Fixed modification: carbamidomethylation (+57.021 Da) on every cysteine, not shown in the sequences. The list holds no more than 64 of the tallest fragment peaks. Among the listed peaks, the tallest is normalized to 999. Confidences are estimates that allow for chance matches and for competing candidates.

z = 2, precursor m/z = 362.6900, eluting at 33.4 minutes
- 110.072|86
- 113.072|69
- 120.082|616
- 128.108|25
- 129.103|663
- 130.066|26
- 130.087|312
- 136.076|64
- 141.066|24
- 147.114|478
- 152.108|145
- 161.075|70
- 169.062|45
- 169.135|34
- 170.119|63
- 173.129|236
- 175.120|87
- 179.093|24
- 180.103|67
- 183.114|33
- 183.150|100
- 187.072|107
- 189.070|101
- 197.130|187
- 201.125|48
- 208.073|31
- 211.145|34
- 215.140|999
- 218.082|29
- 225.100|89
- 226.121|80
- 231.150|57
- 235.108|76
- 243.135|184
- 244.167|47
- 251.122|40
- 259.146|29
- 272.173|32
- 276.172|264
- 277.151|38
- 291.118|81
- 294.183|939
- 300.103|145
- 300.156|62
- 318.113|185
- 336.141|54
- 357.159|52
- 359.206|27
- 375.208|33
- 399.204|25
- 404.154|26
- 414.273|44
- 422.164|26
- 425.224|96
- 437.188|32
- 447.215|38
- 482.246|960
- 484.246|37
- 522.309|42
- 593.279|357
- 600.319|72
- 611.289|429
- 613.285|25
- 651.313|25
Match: LEGMFK (98%)
Mods: none
Formula: C33H53N7O9S
Precursor mass error: +4.0 ppm
Neutral mass: 723.365 Da
Order not fixed by the main ion series: none
Interpreted peaks:
* 120.08 = immonium F
* 129.10 = y1-H2O
* 130.09 = y1-NH3
* 147.11 = y1
* 161.08 = internal GM-CO
* 169.06 = internal EG-H2O
* 187.07 = internal EG
* 189.07 = internal GM
* 215.14 = a2
* 243.14 = b2
* 276.17 = y2-H2O
* 294.18 = y2
* 300.10 = internal EGM-H2O
* 300.16 = b3
* 318.11 = internal EGM
* 336.14 = internal GMF
* 425.22 = y3
* 482.25 = y4
* 593.28 = y5-H2O
* 611.29 = y5

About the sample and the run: Species: Homo sapiens. The digestion used trypsin. Fragmentation mode: HCD.